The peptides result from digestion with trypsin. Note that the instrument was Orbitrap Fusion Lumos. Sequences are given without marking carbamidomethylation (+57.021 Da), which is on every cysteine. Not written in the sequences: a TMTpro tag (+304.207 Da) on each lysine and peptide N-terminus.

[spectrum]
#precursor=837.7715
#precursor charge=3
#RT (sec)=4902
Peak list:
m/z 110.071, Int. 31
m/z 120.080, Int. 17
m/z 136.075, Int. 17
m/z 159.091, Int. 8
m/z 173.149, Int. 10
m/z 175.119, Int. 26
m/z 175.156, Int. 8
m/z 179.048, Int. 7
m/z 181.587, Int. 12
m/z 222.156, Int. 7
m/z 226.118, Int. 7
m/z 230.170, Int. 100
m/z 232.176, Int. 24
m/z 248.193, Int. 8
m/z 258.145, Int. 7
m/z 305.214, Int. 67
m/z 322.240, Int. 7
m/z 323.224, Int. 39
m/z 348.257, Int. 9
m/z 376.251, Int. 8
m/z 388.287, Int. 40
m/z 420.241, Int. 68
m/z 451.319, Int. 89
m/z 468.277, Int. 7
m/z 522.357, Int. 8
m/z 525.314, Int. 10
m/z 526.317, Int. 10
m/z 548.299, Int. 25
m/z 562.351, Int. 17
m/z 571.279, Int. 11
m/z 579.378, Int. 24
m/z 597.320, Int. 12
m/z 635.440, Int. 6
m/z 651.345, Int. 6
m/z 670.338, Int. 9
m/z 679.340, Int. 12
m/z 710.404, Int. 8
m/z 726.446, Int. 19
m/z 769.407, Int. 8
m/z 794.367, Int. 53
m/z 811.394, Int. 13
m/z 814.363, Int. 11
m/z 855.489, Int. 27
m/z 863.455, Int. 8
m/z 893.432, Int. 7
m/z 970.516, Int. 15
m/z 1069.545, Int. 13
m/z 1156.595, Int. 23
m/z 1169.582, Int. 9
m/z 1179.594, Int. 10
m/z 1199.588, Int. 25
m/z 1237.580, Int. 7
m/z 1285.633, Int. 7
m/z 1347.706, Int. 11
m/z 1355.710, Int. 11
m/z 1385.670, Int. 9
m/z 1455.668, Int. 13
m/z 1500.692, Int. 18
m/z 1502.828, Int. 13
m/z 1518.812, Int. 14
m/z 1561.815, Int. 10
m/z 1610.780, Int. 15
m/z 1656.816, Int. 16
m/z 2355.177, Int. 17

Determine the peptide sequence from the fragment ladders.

Charge 3+ and m/z 837.7715 put the neutral mass of the precursor at 2510.293 Da.

y fragments, read from the C-terminus, starting with one water and one proton (19.018):
y1 451.319: +432.301 = K(+304.21)
y2 579.378: +128.059 = Q
y3 726.446: +147.068 = F
y4 855.489: +129.043 = E
y5 970.516: +115.027 = D
y6 1156.595: +186.079 = W
y7 1285.633: +129.038 = E
Last y ion to MH+: 1225.67 = a gap that this step does not resolve

In the b series, reading runs from the N-terminus and begins at a proton (1.007):
b1 420.241: +419.234 = D with the terminal +304.21
b2 548.299: +128.058 = Q
b3 679.340: +131.041 = M
b4 794.367: +115.027 = D
b6 1355.710: +561.343 = a gap, perhaps E + K(+304.21)
b8 1656.816: +301.106 = a gap, perhaps D + W

Joining the ladders at b 794.367 and y 1285.633: 432.31 = K(+304.21)

The match is the peptide DQMDKEWDEFQK. Its calculated mass is 2510.293 Da.

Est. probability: 0.99
Ion assignments:
| m/z | ion |
|---|---|
| 451.319 | y1 |
| 579.378 | y2 |
| 726.446 | y3 |
| 855.489 | y4 |
| 970.516 | y5 |
| 1156.595 | y6 |
| 1285.633 | y7 |
| 420.241 | b1 |
| 548.299 | b2 |
| 679.340 | b3 |
| 794.367 | b4 |
| 1355.710 | b6 |
| 1656.816 | b8 |
| 893.432 | b9^2+ |
| 562.351 | y2-NH3 |
| 651.345 | a3 |
| 863.455 | int. DKEW |
| 120.080 | F immonium |
| 159.091 | W immonium |
| 305.214 | cleaved tag |